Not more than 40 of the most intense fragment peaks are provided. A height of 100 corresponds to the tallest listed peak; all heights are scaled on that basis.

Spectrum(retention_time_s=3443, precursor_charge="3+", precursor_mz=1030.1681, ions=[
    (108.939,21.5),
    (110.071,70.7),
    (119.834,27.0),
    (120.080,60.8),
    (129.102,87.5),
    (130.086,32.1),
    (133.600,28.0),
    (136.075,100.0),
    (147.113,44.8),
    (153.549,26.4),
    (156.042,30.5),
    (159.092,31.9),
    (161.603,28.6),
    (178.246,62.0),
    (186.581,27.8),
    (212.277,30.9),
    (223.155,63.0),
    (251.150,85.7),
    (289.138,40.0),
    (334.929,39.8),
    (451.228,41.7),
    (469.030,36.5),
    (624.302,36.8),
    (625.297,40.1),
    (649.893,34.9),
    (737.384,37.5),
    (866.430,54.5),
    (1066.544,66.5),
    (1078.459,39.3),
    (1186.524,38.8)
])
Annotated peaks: 147.11 = y1 +K; 624.30 = y5; 737.38 = y6 +L; 866.43 = y7 +E; 1066.54 = y9 +TV; 251.15 = b2 +HL; 451.23 = b4 +AE; 129.10 = y1-H2O; 130.09 = y1-NH3; 223.16 = a2; 110.07 = imm(H); 120.08 = imm(F); 136.08 = imm(Y)
What it could be:
* HLAEFKFDEEYNLGDTITVELFNDTK [0.90]
PTMs: none
Precursor mass error: +3.6 ppm
Share of listed intensity explained: 57%
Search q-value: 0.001
Organism: Prevotella intermedia
Neutral mass: 3087.482 Da
Order not shown by the fragments: H1-L2, A3-E4, F5-I17, T18-V19, F22-T25

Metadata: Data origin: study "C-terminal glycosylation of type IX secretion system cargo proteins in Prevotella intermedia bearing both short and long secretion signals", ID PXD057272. The sample under study is from Prevotella intermedia ATCC 25611 = DSM 20706. Anaerobic culture 24 h; membrane, vesicle and culture fluid fractions; partial TFMS deglycosylation; SDS-PAGE into 12 gel segments, in-gel trypsin digestion; nanoLC-MS/MS on Orbitrap Fusion Lumos with FAIMS (-25/-45 V), HCD and targeted CID. The sample: strain: ATCC 25611; medium: brain-heart infusion and tryptic soy broth with hemin, vitamin K and cysteine; time: 24 h growth. enzyme=trypsin. Measurements were performed with Orbitrap Fusion Lumos as the instrument.